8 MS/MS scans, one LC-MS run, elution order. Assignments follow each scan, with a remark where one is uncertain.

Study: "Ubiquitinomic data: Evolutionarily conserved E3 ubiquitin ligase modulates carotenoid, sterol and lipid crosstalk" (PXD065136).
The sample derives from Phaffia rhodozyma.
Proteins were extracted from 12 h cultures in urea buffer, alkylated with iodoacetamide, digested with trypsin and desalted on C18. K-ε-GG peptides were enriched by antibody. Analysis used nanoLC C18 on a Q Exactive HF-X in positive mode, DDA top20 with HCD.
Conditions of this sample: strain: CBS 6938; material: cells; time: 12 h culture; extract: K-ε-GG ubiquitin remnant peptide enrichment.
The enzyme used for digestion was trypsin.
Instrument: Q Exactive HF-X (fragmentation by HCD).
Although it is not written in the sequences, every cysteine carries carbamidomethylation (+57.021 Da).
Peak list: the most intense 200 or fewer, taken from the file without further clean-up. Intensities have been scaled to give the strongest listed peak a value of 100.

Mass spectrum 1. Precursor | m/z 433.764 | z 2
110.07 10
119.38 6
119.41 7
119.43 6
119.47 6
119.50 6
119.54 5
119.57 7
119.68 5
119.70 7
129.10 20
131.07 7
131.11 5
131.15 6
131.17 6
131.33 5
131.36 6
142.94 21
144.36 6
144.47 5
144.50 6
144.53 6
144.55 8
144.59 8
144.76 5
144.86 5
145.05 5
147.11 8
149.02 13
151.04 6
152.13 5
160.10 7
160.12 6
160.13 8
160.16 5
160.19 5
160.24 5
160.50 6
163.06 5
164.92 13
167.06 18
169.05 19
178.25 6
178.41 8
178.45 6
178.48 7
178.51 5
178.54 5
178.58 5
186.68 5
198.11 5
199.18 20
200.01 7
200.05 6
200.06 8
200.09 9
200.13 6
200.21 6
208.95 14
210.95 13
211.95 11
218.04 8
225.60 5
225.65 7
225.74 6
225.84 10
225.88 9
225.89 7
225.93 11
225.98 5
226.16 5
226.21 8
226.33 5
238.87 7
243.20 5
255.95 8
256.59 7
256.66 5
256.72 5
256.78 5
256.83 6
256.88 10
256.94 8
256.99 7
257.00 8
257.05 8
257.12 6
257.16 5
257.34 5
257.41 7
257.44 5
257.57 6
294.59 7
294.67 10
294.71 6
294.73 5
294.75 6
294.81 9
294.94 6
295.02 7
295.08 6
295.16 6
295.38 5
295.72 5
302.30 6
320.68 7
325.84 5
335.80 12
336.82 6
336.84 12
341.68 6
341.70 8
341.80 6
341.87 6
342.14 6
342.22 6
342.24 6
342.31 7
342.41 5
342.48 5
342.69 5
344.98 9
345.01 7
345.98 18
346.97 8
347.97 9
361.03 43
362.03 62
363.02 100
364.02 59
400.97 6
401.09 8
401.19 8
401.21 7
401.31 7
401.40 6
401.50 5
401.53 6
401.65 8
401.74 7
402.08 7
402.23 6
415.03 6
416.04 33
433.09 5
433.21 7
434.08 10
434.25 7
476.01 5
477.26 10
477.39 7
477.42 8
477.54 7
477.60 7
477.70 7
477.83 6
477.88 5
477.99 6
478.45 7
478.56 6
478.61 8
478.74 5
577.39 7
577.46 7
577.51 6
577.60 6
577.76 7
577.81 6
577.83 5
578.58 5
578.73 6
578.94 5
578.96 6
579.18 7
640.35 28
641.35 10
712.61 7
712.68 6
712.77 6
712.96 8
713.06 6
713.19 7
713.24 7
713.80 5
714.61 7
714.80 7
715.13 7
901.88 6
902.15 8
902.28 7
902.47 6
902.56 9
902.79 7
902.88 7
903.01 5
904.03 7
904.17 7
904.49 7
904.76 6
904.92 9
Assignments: no assignments
First choice: no peptide assigned

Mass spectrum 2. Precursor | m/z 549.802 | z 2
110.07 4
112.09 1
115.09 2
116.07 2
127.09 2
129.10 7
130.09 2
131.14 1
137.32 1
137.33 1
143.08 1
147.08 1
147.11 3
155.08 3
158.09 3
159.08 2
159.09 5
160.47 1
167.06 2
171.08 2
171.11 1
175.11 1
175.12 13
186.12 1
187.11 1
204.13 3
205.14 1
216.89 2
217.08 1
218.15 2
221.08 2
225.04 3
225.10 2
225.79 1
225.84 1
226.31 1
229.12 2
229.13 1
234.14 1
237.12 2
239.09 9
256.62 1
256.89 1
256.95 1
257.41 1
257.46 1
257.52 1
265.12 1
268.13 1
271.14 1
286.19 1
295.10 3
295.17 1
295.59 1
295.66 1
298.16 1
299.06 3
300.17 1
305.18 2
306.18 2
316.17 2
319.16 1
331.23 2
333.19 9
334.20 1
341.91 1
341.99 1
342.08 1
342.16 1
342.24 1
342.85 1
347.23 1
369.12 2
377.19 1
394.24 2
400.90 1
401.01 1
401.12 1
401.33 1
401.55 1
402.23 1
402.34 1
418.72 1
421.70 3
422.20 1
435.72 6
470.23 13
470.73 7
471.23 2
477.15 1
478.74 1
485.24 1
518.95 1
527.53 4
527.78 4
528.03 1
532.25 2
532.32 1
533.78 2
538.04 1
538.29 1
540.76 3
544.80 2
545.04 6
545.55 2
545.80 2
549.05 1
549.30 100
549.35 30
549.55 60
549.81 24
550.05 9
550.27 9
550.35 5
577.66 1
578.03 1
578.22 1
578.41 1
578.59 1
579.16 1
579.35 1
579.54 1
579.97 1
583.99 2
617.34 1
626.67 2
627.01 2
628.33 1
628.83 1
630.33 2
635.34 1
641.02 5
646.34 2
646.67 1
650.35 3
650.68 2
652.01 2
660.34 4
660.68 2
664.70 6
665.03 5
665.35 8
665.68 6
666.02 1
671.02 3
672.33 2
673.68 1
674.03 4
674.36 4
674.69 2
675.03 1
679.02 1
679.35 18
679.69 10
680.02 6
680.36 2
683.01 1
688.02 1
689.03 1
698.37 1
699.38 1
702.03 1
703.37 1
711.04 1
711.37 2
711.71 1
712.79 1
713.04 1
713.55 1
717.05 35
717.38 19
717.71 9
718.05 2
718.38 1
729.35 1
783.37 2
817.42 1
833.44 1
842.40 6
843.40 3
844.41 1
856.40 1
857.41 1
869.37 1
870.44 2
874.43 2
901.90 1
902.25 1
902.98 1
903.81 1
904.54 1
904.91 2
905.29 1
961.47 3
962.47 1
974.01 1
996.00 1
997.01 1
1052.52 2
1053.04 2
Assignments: no assignments
First choice: unidentified

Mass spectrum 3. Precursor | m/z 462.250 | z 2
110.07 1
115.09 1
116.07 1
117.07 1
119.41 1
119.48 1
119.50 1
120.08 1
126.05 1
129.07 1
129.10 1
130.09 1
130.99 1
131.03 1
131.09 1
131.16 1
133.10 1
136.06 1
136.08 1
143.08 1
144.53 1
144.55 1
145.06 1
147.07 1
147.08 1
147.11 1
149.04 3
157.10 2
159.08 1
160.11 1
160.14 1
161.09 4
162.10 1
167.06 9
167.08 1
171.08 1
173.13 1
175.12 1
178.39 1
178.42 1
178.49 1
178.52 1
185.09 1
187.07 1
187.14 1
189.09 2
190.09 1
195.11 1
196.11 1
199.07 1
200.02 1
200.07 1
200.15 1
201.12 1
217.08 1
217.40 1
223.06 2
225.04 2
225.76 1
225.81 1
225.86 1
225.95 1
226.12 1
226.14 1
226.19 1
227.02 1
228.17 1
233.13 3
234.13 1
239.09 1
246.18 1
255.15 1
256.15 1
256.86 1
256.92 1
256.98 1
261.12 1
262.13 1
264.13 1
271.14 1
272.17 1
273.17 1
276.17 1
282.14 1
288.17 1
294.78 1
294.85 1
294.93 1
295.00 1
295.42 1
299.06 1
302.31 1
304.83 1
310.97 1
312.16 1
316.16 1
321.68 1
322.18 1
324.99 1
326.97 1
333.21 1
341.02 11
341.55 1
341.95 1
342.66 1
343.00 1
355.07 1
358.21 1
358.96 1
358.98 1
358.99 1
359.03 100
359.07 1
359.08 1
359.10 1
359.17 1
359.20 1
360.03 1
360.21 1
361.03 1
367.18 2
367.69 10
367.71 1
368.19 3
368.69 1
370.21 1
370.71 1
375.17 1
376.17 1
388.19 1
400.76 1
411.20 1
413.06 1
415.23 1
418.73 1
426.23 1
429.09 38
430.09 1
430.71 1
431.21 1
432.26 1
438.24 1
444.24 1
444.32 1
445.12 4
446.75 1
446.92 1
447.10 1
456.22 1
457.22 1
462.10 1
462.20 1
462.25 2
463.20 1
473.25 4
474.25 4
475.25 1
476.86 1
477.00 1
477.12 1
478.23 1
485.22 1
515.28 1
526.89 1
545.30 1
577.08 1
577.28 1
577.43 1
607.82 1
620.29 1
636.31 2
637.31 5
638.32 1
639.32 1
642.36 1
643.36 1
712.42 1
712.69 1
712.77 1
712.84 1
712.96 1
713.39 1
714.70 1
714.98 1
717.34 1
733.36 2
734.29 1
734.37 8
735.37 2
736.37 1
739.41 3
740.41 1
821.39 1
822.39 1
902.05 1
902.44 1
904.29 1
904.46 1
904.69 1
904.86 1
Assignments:
| m/z | ion |
|---|---|
| 739.41 | y_7 |
| 157.10 | a_2 |
| 462.25 | p^2 |
| 185.09 | b_2 |
| 642.36 | y_6 |
| 740.41 | y_7 isotope |
| 370.21 | y_7^2 |
| 321.68 | y_6^2 |
| 175.12 | y_1 |
| 545.30 | y_5 |
| 643.36 | y_6 isotope |
| 370.71 | y_7^2 isotope |
| 282.14 | b_3 |
| 322.18 | y_6^2 isotope |
| 418.73 | y_8^2 |
| 264.13 | b_3-18 |
| 167.08 | b_2-18 |
First choice: SPPPPSSVR (prob. 25%)
Apparently also in the isolation window: TSPYNSPR/2 at m/z 461.23, with b_2 189.09, y_2 272.17, y_3 359.20, y_4 473.25, y_5 636.31, y_6 733.36

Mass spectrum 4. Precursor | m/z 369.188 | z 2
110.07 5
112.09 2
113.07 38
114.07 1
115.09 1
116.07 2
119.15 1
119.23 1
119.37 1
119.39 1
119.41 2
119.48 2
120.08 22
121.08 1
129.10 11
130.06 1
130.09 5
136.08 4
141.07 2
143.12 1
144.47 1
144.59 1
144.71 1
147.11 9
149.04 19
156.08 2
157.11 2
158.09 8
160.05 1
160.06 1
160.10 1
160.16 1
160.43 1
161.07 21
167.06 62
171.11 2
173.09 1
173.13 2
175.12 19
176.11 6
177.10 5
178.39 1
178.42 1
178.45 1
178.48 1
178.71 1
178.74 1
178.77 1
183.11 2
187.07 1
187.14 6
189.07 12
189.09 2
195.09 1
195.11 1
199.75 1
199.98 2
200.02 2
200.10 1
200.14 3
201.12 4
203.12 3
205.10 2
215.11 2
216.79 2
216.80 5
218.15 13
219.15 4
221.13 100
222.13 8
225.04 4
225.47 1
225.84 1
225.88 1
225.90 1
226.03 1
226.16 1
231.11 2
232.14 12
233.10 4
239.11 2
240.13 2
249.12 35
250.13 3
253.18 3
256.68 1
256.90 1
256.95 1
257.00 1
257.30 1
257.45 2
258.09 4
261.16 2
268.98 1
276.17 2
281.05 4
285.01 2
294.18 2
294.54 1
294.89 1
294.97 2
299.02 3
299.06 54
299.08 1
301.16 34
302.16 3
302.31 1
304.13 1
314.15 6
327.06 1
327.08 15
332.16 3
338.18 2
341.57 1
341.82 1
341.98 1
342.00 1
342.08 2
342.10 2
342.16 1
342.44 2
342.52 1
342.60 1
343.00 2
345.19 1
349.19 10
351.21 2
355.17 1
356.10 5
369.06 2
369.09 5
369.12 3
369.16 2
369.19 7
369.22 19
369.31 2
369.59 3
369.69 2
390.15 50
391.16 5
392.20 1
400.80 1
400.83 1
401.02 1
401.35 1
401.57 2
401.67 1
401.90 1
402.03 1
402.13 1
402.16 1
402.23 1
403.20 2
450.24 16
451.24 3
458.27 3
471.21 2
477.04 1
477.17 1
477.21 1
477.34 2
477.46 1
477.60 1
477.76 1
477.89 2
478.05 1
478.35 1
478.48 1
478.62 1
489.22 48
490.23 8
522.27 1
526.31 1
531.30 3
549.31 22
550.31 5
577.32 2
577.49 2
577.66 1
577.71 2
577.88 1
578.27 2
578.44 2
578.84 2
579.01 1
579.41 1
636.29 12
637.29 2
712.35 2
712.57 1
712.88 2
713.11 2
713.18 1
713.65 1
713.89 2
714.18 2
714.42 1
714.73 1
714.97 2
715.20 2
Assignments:
| m/z | ion |
|---|---|
| 549.31 | y_5 |
| 161.07 | a_2 |
| 450.24 | y_4 |
| 218.15 | y_2 |
| 189.07 | b_2 |
| 129.10 | y_1-18 |
| 349.19 | y_3 |
| 147.11 | y_1 |
| 369.19 | p^2 |
| 130.09 | y_1-17 |
| 550.31 | y_5 isotope |
| 201.12 | y_2-17 |
| 200.14 | y_2-18 |
| 451.24 | y_4 isotope |
| 531.30 | y_5-18 |
| 332.16 | y_3-17 |
First choice: GMVTMAK (prob. 85%)
Molecular formula: C30H56N8O9S2 | Calculated monoisotopic mass: 736.3612 Da | Backbone bonds with an ion: 5 of 6 | From protein: tRNA (guanine(26)-N(2))-dimethyltransferase (A0A0F7SSZ5) | Residues: 432-438 | Residues the ladder does not order: G1-M2

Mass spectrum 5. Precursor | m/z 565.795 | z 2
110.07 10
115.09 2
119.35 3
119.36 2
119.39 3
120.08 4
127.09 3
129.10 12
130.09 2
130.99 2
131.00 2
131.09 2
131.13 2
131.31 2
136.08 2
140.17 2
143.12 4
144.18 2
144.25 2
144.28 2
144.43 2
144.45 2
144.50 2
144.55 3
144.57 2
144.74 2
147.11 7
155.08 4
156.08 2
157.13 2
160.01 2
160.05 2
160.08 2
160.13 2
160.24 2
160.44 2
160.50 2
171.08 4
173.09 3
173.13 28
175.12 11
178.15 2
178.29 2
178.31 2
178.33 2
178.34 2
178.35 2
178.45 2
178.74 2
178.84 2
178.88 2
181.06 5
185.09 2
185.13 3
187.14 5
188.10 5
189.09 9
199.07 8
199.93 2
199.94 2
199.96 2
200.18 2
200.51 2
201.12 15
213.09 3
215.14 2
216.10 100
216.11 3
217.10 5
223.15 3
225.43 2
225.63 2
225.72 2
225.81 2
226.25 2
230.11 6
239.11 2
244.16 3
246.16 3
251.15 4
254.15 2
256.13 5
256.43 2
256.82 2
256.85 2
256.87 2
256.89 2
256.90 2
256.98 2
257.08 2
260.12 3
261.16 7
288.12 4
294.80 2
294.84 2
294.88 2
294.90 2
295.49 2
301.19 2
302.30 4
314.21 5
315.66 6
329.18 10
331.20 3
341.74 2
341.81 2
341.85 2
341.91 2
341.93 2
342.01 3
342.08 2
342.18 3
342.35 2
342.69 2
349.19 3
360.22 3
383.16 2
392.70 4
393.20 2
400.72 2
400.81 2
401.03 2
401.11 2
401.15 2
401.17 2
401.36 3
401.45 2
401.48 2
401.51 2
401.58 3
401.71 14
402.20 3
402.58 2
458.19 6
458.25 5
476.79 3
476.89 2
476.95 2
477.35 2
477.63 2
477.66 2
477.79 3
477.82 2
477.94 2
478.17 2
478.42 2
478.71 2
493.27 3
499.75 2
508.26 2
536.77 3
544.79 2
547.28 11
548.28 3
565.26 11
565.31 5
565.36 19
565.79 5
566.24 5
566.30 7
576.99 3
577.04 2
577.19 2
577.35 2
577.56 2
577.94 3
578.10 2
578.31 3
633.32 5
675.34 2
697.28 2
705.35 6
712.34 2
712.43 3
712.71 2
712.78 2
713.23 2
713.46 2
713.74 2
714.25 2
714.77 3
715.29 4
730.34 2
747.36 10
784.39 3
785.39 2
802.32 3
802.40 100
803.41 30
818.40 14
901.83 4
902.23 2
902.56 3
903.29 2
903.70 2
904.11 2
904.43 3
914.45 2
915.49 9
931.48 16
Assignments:
| m/z | ion |
|---|---|
| 216.10 | b_2 |
| 802.40 | y_8 |
| 803.41 | y_8 isotope |
| 401.71 | y_8^2 |
| 547.28 | y_5 |
| 175.12 | y_1 |
| 329.18 | b_3 |
| 189.09 | int ST |
| 915.49 | y_9 |
| 199.07 | b_2-17 |
| 705.35 | y_7 |
| 315.66 | y_6-18^2 |
| 256.13 | int PGT |
| 188.10 | a_2 |
| 217.10 | b_2 isotope |
| 458.25 | y_9^2 |
| 392.70 | y_8-18^2 |
| 171.08 | int ST-18 |
| 155.08 | int PG |
| 784.39 | y_8-18 |
| 402.20 | y_8^2 isotope |
| 548.28 | y_5 isotope |
| 127.09 | int PG-28 |
| 185.09 | int PS |
| 301.19 | a_3 |
| 393.20 | y_8-18^2 isotope |
First choice: SQIPGTPSSTR (prob. 55%)

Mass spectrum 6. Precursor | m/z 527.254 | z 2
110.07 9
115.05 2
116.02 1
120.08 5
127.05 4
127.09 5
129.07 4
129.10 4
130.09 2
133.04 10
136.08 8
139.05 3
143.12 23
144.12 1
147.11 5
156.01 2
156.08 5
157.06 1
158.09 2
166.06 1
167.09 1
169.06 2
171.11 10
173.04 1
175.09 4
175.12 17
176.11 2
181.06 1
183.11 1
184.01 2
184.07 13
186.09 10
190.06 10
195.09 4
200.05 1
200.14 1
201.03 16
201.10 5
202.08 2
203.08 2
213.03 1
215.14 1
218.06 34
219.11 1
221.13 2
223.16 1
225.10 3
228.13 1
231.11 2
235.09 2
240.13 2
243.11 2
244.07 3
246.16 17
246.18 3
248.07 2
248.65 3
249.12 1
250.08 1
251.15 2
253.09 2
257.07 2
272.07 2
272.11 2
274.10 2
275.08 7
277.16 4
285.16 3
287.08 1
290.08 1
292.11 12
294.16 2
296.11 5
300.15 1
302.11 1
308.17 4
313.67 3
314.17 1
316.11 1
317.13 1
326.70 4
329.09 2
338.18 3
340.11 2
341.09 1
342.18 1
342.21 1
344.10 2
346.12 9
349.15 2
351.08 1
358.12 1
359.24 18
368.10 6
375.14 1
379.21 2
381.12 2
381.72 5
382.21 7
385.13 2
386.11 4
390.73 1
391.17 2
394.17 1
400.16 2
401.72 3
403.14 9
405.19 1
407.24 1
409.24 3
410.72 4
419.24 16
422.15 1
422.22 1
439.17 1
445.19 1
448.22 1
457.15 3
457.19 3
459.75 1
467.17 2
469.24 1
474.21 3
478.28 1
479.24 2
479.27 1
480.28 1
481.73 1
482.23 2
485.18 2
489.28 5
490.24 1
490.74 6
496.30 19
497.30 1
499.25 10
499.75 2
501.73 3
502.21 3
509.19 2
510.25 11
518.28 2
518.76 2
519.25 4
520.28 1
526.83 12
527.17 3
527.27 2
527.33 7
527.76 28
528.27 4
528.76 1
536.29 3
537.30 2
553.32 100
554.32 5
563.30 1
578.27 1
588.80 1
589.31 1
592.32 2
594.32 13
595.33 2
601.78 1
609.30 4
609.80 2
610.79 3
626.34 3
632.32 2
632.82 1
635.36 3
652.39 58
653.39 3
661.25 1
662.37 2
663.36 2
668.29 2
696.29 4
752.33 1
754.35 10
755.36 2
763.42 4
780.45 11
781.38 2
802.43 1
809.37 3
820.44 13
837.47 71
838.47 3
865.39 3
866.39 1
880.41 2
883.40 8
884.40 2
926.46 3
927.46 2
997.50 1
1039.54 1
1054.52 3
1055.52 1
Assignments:
| m/z | ion |
|---|---|
| 143.12 | a_2 |
| 594.32 | y_6 |
| 171.11 | b_2 |
| 133.04 | imm C(cam) |
| 754.35 | y_7 |
| 136.08 | imm Y |
| 883.40 | y_8 |
| 147.11 | y_1 |
| 129.10 | y_1-18 |
| 409.24 | y_3 |
| 246.18 | y_2 |
| 865.39 | y_8-18 |
| 884.40 | y_8 isotope |
| 595.33 | y_6 isotope |
| 755.36 | y_7 isotope |
| 130.09 | y_1-17 |
| 520.28 | y_5-17 |
| 300.15 | b_3 |
| 866.39 | y_8-18 isotope |
| 144.12 | a_2 isotope |
First choice: GLECGGAYVK (prob. 80%)

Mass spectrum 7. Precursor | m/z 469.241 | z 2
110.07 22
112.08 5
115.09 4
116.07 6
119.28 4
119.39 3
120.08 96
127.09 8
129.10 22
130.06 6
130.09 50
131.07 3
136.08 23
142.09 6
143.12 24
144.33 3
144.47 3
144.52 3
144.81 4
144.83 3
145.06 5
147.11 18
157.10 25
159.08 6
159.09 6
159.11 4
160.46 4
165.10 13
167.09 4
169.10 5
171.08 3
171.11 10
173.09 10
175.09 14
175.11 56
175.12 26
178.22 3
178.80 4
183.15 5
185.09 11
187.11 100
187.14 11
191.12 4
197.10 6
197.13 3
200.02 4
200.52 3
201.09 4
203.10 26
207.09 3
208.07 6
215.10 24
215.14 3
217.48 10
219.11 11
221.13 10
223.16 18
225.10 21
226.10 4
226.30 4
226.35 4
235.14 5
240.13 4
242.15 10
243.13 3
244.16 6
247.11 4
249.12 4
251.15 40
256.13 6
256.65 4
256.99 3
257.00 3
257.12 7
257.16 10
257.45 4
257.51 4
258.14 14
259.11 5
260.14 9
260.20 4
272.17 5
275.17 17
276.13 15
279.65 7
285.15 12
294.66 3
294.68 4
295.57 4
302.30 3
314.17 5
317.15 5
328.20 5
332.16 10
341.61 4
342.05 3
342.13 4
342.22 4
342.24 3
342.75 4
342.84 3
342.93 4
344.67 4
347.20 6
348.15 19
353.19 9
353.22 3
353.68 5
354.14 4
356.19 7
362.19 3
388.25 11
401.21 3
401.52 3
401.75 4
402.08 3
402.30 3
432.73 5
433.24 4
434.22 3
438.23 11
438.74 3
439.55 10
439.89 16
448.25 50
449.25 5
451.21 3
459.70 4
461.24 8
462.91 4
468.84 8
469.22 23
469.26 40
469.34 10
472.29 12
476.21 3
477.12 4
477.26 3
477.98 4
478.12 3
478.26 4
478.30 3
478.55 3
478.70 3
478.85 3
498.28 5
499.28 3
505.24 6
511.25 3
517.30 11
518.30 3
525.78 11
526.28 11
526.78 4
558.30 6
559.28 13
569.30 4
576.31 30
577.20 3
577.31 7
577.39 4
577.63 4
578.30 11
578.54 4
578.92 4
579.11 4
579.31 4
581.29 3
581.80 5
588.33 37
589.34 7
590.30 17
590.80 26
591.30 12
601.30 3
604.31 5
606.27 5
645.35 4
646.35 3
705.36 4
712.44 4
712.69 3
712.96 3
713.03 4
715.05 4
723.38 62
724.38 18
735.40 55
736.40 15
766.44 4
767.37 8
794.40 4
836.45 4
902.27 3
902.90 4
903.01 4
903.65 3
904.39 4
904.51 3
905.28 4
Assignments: no assignments
First choice: unidentified
Part of the spectrum fits: TTFAEIQK/2 at m/z 469.25, with y_1 147.11, b_2 203.10, y_2 275.17, y_3 388.25, y_4 517.30, y_5 588.33, y_6 735.40, y_7 836.45

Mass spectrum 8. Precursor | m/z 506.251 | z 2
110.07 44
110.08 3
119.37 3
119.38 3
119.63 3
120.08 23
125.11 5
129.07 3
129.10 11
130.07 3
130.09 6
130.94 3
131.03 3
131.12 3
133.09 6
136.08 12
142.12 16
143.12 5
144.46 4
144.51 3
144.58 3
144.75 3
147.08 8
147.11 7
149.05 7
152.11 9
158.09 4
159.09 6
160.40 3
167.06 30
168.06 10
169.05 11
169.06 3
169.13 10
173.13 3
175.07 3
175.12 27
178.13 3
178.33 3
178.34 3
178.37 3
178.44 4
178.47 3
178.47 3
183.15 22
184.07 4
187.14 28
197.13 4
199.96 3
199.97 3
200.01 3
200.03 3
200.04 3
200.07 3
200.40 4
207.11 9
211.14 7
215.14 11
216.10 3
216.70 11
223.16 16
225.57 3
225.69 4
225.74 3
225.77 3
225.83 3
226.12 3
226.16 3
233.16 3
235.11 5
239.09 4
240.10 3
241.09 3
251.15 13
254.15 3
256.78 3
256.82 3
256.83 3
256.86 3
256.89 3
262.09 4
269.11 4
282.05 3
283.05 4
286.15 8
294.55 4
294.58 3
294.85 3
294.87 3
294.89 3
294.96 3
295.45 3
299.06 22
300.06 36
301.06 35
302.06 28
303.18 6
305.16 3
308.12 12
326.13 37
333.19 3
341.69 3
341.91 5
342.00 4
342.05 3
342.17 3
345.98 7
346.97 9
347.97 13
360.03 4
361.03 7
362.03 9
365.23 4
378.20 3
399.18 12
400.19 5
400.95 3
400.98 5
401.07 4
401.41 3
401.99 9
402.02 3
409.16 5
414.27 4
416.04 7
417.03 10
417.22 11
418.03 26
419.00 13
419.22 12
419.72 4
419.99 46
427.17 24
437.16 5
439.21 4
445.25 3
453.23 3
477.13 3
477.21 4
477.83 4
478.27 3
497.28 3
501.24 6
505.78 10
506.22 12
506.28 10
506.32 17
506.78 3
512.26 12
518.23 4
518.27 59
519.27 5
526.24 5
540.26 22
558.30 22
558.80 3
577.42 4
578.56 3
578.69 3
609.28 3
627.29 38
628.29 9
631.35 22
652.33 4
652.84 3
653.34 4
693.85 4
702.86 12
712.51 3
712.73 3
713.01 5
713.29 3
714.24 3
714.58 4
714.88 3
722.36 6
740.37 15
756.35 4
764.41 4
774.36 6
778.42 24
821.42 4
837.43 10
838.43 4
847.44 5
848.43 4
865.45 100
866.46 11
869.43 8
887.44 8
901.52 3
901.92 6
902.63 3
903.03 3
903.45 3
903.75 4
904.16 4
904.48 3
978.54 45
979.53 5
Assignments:
| m/z | ion |
|---|---|
| 627.29 | y_5 |
| 175.12 | y_1 |
| 120.08 | imm F |
| 540.26 | y_4 |
| 740.37 | y_6 |
| 419.22 | y_7^2 |
| 837.43 | y_7 |
| 628.29 | y_5 isotope |
| 147.08 | a_2 |
| 722.36 | y_6-18 |
| 158.09 | y_1-17 |
| 838.43 | y_7 isotope |
| 419.72 | y_7^2 isotope |
| 453.23 | y_3 |
| 609.28 | y_5-18 |
| 175.07 | b_2 |
| 305.16 | y_2-17 |
First choice: SSPLSSMFR (prob. 90%)
Molecular formula: C43H70N12O14S | Calculated monoisotopic mass: 1010.4855 Da | Backbone bonds with an ion: 6 of 8 | From protein: Tpt-domain-containing protein (A0A0F7SM28) | Residues: 127-135 | Residues the ladder does not order: M7-F8
Apparently also in the isolation window: LTGMHISFITNQR/3 at m/z 506.60, with b_2 215.14, y_2 303.18, y_3 417.22, y_4 518.27, y_5 631.35, b_6 653.34, y_6 778.42, y_7 865.45, b_8 887.44, y_8 978.54